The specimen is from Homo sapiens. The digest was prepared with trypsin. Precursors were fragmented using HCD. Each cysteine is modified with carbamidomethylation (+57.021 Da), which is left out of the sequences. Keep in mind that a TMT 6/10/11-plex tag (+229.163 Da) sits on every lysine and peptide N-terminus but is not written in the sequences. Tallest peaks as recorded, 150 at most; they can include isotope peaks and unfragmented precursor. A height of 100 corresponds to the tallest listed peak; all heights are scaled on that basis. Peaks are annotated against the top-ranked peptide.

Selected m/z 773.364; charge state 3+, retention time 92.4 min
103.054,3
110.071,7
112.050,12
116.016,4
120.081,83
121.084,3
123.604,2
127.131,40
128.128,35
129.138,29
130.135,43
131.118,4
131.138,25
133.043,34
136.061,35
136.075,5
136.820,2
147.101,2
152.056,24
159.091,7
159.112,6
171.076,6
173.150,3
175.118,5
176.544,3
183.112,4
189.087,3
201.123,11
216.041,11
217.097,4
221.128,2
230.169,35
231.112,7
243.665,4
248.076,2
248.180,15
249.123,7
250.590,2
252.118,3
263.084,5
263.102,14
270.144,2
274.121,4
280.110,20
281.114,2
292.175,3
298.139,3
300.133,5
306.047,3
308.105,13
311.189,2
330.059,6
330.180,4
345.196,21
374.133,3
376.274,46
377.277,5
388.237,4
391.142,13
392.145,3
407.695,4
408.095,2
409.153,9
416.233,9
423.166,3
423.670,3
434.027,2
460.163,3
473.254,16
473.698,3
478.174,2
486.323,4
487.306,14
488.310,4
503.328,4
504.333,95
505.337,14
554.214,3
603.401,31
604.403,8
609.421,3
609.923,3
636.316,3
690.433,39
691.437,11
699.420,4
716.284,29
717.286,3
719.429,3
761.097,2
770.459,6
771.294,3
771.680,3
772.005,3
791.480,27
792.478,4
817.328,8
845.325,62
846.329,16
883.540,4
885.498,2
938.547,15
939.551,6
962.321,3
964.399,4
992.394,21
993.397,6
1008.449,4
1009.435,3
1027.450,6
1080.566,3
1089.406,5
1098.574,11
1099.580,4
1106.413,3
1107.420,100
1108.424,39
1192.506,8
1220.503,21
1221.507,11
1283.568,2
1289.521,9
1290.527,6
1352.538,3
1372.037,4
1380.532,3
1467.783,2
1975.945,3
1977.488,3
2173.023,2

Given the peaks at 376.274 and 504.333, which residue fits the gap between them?
The gap comes to 128.059. The residue that fits is glutamine (Q), residue mass 128.059.

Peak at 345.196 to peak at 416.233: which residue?
Observed 71.037, residue mass 71.037, matched to alanine (A).

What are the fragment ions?
376.274 y1+ | 504.333 y2+ | 603.401 y3+ | 690.433 y4+ | 791.480 y5+ | 938.547 y6+ | 1098.574 y7+ | 345.196 b1+ | 416.233 b2+ | 473.254 b3+ | 716.284 b4+ | 845.325 b5+ | 992.394 b6+ | 1107.420 b7+ | 1220.503 b8+ | 1380.532 b9+ | 486.323 y2-H2O+ | 487.306 y2-NH3+ | 1080.566 y7-H2O+ | 1089.406 b7-H2O+ | 388.237 a2+ | 817.328 a5+ | 964.399 a6+ | 1192.506 a8+ | 1352.538 a9+ | 171.076 int(TS-H2O) | 189.087 int(TS) | 221.128 int(FT-CO) | 231.112 int(FT-H2O) | 249.123 int(FT) | 263.102 int(FD) | 274.121 int(IC) | 280.110 int(CF-CO) | 308.105 int(CF) | 374.133 int(EFD-H2O) | 391.142 int(CFT-H2O) | 392.145 int(EFD) | 409.153 int(CFT) | 120.081 imm F | 133.043 imm C(cam) | 136.075 imm Y | 216.041 imm Y(ph) | 230.169 tag ion | 127.131 reporter | 128.128 reporter | 129.138 reporter | 130.135 reporter | 131.138 reporter | 121.084 imm F 13C | 281.114 int(CF-CO) 13C | 377.277 y1+ 13C | 488.310 y2-NH3+ 13C | 505.337 y2+ 13C | 604.403 y3+ 13C | 691.437 y4+ 13C | 717.286 b4+ 13C | 792.478 y5+ 13C | 846.329 b5+ 13C | 939.551 y6+ 13C | 993.397 b6+ 13C | 1099.580 y7+ 13C | 1108.424 b7+ 13C | 1221.507 b8+ 13C

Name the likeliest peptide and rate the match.
DAGY(ph)EFDICFTSVQK
Reliability: 99%